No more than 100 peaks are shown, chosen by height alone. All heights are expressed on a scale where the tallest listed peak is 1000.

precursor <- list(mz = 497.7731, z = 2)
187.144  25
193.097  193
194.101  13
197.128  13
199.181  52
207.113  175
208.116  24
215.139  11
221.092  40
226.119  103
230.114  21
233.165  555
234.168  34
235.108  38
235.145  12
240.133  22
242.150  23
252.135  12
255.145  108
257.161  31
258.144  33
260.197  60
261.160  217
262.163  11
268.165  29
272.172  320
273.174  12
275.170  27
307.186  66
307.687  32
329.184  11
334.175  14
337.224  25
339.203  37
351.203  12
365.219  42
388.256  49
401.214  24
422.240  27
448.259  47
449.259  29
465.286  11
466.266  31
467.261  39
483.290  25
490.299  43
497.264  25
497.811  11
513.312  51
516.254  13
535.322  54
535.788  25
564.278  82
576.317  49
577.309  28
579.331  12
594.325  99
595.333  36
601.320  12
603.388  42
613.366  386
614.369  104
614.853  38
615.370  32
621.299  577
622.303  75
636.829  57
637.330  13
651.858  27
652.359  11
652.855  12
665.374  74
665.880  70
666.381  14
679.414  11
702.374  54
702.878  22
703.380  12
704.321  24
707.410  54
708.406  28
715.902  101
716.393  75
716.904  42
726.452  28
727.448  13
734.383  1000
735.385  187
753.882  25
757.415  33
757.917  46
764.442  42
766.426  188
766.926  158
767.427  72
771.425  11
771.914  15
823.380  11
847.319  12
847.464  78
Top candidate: FLLGYQ(deam)PR (secure)
Molecular formula: C48H71N11O12 | Bonds covered: 6 of 7 | Precursor neutral mass: 993.532 Da | Residues whose order the peaks leave open: P7-R8
Peak assignments:
193.097,internal-GY-CO
194.101,internal-GY-CO iso1
221.092,internal-GY
233.165,a2
234.168,a2 iso1
255.145,y2-NH3
261.160,b2
262.163,b2 iso1
272.172,y2
273.174,y2 iso1
334.175,internal-LGY
401.214,y3
564.278,y4
576.317,b5-H2O
594.325,b5
595.333,b5 iso1
621.299,y5
622.303,y5 iso1
734.383,y6
735.385,y6 iso1
847.464,y7

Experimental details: Sample organism: Homo sapiens. Sample details: run type: fraction series; material: cell lysate tryptic digest; method: 2D SCX-RP UHPLC-MS/MS, long gradients; fraction: SCX 50 mM salt step. Enzymatic digestion was performed using trypsin. Fragmentation: HCD.